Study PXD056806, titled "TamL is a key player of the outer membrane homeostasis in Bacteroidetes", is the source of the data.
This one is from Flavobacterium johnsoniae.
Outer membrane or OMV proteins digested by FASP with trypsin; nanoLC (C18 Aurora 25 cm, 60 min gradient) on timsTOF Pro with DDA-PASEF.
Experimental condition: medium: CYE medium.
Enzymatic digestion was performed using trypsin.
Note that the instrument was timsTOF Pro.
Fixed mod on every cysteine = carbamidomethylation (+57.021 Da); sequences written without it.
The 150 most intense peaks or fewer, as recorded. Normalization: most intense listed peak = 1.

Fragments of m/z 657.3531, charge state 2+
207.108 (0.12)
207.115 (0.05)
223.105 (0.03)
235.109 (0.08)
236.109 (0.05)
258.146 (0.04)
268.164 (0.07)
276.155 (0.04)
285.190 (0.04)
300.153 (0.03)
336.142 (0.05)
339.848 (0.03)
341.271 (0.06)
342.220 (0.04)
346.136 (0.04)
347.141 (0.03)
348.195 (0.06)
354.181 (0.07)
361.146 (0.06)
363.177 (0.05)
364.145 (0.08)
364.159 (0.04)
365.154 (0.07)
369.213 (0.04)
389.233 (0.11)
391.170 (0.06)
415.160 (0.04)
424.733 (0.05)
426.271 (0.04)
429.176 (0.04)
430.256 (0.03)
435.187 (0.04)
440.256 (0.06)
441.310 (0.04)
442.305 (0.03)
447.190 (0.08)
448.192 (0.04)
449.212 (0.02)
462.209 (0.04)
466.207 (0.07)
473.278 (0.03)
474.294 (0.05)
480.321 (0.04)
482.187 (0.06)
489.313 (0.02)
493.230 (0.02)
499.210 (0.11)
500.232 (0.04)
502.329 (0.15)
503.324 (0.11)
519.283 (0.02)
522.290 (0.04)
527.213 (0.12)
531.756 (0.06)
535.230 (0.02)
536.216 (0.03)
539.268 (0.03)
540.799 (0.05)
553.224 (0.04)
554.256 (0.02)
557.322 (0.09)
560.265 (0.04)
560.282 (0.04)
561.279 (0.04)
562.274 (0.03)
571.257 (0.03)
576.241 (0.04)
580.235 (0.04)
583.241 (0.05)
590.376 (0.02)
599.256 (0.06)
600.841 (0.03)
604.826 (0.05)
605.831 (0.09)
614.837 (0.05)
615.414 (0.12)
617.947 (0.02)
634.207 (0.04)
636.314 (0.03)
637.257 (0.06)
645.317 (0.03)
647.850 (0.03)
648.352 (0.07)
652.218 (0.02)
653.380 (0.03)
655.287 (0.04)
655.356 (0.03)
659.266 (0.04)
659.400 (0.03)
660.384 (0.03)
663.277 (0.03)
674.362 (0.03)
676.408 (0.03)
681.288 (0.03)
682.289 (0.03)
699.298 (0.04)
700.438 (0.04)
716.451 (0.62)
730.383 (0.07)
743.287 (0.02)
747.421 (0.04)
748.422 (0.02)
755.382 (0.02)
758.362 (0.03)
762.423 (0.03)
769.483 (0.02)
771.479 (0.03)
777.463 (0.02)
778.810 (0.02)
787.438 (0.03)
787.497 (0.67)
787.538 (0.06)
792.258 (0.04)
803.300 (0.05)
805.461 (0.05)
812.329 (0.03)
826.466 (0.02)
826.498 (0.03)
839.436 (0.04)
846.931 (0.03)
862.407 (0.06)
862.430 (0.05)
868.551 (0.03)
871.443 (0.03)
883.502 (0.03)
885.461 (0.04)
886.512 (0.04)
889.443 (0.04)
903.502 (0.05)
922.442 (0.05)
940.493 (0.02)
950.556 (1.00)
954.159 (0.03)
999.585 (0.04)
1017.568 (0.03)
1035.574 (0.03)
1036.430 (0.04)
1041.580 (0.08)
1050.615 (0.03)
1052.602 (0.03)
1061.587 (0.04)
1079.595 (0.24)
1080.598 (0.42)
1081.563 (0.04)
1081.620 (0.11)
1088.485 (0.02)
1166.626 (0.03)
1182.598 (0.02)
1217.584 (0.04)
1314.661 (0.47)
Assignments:
  276.155 y2 +EK
  389.233 y3 +L
  502.329 y4 +L
  615.414 y5 +I
  716.451 y6 +T
  787.497 y7 +A
  950.556 y8 +Y
  1079.595 y9 +E
  235.109 b2 +SF
  364.145 b3 +E
  527.213 b4 +Y
  699.298 b6 +AT
  258.146 y2-H2O
  769.483 y7-H2O
  1061.587 y9-H2O
  604.826 y10-H2O++
  346.136 b3-H2O
  580.235 b5-H2O
  681.288 b6-H2O
  207.115 a2
  648.352 prec-H2O++
  441.310 internal-TILL
  682.289 b6-H2O M+1
Peptide: SFEYATILLEK (confident, 99%)
Monoisotopic mass: 1312.6915 Da
Share of listed intensity explained: 38%
Bonds covered: 8 of 10
Observed mass: 1312.692 Da